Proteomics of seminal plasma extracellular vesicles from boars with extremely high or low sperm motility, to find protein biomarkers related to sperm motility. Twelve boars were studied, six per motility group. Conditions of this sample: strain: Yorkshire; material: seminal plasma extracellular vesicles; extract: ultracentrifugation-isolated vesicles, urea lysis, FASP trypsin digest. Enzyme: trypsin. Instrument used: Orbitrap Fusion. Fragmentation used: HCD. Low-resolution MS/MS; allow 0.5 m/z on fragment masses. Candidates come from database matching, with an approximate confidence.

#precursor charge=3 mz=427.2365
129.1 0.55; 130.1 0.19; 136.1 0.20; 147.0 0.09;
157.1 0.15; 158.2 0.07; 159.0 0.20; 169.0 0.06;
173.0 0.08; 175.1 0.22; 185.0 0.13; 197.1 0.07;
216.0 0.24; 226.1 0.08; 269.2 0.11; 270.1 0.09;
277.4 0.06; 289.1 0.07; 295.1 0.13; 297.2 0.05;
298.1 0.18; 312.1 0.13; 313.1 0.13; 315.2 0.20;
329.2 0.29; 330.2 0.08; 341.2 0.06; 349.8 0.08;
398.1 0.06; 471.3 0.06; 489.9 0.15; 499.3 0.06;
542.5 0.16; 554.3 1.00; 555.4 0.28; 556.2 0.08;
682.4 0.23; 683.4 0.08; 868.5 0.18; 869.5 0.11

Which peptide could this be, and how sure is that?
  VPSQWKPQPGR - 99%

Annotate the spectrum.
y1-H2O = 157.1 | imm W = 159.0 | y1 = 175.1 | b2 = 197.1 | y3 = 329.2 | y9++ = 542.5 | y5 = 554.3 | y5 iso1 = 555.4 | y6 = 682.4 | y6 iso1 = 683.4 | y7 = 868.5 | y7 iso1 = 869.5

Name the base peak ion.
The m/z 554.3 peak is y5, meaning the last 5 residues (PQPGR), charge 1+.

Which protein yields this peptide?
Uncharacterized protein (A0A8D0ZJ17), residues 1030 to 1040 (not unique: other genes encoding it, 10).